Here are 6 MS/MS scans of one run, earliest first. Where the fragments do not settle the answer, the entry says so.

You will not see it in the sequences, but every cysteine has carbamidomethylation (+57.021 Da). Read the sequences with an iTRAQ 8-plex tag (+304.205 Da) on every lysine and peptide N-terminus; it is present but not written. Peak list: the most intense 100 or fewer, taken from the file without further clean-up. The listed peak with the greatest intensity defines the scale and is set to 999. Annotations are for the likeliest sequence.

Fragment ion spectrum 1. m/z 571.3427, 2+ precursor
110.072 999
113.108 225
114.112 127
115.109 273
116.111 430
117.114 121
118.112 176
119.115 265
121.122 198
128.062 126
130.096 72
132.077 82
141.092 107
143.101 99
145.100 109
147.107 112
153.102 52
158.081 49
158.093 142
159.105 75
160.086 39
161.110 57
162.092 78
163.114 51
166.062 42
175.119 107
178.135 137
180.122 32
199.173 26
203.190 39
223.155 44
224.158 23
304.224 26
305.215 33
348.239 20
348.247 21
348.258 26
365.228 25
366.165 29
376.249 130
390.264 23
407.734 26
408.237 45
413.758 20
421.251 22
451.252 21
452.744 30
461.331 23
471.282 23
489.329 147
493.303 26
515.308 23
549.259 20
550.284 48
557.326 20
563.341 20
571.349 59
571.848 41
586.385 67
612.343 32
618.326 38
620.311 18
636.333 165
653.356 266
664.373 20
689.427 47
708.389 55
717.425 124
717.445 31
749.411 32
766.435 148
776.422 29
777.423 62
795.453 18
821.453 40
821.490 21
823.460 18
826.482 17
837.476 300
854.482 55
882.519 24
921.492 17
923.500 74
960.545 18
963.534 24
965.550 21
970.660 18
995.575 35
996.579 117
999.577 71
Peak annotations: {"175.119": "y1 +R", "653.356": "y5", "766.435": "y6 +L", "376.249": "b1 +A", "489.329": "b2 +L", "586.385": "b3 +P", "717.425": "b4 +M", "854.482": "b5 +H", "158.093": "y1-NH3", "408.237": "y3-NH3", "636.333": "y5-NH3", "749.411": "y6-NH3", "348.258": "a1", "461.331": "a2", "689.427": "a4", "110.072": "imm. H", "113.108": "reporter", "114.112": "reporter", "115.109": "reporter", "116.111": "reporter", "117.114": "reporter", "118.112": "reporter", "119.115": "reporter", "121.122": "reporter"}
Proposed sequence: ALPMHIR
Match probability: 98%
Other candidates: none
PTMs: only the fixed ones; Formula: C44[13C]7H88N15[15N]O11S; Theoretical neutral mass: 1140.6744 Da; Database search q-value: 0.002; Species: Bos taurus; Measured neutral mass: 1140.671 Da

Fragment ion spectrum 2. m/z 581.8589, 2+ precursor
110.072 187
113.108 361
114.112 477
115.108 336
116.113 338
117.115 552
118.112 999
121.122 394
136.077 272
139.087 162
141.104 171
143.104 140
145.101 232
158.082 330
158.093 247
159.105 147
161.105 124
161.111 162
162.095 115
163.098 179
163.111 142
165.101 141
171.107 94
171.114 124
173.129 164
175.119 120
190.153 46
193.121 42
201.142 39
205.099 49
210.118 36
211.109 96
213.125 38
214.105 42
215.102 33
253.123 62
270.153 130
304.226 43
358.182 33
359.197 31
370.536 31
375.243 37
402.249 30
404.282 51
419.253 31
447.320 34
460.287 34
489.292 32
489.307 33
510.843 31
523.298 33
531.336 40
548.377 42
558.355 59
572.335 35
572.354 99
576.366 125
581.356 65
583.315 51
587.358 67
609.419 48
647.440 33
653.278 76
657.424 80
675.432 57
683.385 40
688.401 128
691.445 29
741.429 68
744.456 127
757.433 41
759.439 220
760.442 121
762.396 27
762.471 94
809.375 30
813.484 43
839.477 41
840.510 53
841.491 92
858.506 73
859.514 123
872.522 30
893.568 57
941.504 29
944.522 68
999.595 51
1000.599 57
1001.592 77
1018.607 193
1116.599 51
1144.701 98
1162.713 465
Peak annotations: {"175.119": "y1 +R", "587.358": "y5", "688.401": "y6 +T", "759.439": "y7 +A", "404.282": "b1 +V", "576.366": "b3 +AT", "158.093": "y1-NH3", "741.429": "y7-H2O", "558.355": "b3-H2O", "447.320": "a2", "548.377": "a3", "1162.713": "p", "113.108": "reporter", "114.112": "reporter", "115.108": "reporter", "116.113": "reporter", "117.115": "reporter", "118.112": "reporter", "121.122": "reporter", "760.442": "y7 13C"}
Proposed sequence: VATAVLER
Match probability: 50%
Other candidates: none
Measured neutral mass: 1161.703 Da

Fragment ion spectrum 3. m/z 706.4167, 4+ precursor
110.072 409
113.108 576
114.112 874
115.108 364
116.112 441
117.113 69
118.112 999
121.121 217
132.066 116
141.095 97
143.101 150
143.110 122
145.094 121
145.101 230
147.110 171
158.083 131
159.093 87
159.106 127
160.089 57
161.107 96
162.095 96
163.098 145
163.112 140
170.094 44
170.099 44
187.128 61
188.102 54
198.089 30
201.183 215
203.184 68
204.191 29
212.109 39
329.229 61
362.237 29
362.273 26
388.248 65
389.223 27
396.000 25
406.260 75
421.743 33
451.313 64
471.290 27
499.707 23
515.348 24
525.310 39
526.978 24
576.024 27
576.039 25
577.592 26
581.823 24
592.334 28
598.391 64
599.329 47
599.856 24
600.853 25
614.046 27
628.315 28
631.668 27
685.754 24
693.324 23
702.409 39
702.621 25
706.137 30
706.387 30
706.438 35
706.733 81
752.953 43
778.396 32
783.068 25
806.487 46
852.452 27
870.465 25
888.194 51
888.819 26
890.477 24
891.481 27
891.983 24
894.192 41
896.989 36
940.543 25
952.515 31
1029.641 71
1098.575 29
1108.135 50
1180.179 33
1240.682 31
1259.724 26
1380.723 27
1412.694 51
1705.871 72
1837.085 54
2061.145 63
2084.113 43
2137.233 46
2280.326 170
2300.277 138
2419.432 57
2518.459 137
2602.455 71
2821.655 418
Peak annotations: {"451.313": "y1 +K", "598.391": "y2 +F", "614.046": "y7+++", "2280.326": "y11", "806.487": "y12+++ +H", "406.260": "b1 +T", "870.465": "b5", "1098.575": "b7 +LD", "896.989": "b10++ +KFD", "525.310": "b2-H2O", "852.452": "b5-H2O", "110.072": "imm. H", "113.108": "reporter", "114.112": "reporter", "115.108": "reporter", "116.112": "reporter", "117.113": "reporter", "118.112": "reporter", "121.121": "reporter"}
Proposed sequence: THPETLDKFDKFK
Match probability: 95%
Other candidates: none
PTMs: only the fixed ones; Formula: C102[13C]28H208N30[15N]4O34; Theoretical neutral mass: 2821.6413 Da; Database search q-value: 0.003; Species: Mus musculus; Measured neutral mass: 2821.638 Da

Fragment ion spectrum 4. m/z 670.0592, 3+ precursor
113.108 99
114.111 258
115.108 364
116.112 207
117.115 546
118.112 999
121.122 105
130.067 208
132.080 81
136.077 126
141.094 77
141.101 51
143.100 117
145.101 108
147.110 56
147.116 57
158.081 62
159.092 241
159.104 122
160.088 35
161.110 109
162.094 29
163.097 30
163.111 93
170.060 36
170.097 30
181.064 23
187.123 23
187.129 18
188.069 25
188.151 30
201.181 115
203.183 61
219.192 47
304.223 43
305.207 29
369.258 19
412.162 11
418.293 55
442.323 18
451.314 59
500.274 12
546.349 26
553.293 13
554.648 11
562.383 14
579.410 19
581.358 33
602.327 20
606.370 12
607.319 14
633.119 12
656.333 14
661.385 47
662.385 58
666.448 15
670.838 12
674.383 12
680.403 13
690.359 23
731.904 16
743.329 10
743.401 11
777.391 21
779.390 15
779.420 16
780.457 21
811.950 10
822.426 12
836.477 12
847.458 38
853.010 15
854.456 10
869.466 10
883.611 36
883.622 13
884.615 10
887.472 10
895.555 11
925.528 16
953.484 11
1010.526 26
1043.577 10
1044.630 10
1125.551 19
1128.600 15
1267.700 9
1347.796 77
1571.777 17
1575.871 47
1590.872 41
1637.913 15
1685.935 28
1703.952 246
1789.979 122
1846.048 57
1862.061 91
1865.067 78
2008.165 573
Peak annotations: {"451.314": "y1 +K", "883.622": "y2 +K", "581.358": "y4++ +YD", "1347.796": "y5 +W", "731.904": "y6++ +D", "1590.872": "y7 +Q", "418.293": "b1 +I", "546.349": "b2 +Q", "661.385": "b3 +D", "847.458": "b4 +W", "1010.526": "b5 +Y", "1125.551": "b6 +D", "779.420": "b7++ +K", "2008.165": "p", "136.077": "imm. Y", "159.092": "imm. W", "113.108": "reporter", "114.111": "reporter", "115.108": "reporter", "116.112": "reporter", "117.115": "reporter", "118.112": "reporter", "121.122": "reporter"}
Proposed sequence: IQDWYDKK
Match probability: 99%
Other candidates: none
PTMs: only the fixed ones; Formula: C72[13C]21H146N21[15N]3O24; Theoretical neutral mass: 2007.1557 Da; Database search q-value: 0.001; Species: Homo sapiens; Measured neutral mass: 2007.156 Da

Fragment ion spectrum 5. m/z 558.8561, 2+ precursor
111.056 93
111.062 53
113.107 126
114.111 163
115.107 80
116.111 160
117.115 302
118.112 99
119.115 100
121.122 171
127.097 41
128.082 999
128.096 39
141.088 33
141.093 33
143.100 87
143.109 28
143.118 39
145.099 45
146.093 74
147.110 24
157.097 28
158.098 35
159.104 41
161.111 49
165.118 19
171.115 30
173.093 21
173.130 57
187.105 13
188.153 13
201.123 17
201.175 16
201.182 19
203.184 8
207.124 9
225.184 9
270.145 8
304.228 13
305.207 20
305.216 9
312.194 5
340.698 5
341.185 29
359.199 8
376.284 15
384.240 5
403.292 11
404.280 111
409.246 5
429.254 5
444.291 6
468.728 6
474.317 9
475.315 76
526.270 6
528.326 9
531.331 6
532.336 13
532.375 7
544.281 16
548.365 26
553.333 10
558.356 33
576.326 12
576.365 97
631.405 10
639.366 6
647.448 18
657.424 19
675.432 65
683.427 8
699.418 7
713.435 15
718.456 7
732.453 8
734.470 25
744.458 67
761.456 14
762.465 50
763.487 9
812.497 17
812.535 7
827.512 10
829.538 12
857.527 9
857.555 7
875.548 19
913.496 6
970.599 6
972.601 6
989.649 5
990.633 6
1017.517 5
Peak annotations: none
Proposed sequence: no confident match
Measured neutral mass: 1115.698 Da

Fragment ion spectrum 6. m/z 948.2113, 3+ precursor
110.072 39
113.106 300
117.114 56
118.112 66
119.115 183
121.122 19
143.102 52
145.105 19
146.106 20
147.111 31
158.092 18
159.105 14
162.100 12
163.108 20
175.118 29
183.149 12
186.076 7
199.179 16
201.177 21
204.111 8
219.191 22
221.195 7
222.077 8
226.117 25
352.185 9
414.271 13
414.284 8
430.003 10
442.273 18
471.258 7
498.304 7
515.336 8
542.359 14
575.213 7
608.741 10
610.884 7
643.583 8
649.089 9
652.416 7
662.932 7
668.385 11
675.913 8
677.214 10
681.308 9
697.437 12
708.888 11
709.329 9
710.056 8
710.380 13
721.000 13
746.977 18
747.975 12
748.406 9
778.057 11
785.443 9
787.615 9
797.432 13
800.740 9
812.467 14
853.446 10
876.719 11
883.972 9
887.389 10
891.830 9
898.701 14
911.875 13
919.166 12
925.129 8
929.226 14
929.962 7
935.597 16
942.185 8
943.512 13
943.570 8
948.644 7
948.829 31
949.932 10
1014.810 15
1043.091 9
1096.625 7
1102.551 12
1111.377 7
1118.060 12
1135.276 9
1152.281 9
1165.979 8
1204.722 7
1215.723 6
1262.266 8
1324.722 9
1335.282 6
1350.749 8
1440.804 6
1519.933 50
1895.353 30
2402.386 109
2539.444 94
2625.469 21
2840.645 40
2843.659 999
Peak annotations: none
Proposed sequence: no reliable match
Measured neutral mass: 2841.612 Da

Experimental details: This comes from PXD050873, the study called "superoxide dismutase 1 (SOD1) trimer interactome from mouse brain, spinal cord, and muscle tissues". This one is from Mus musculus. Sample conditions: genotype: wild type; material: skeletal muscle; extract: bead-bound proteins from SOD1 pull-down. Digestion was done with trypsin. Mass spectrometer used: 5800 TOF/TOF.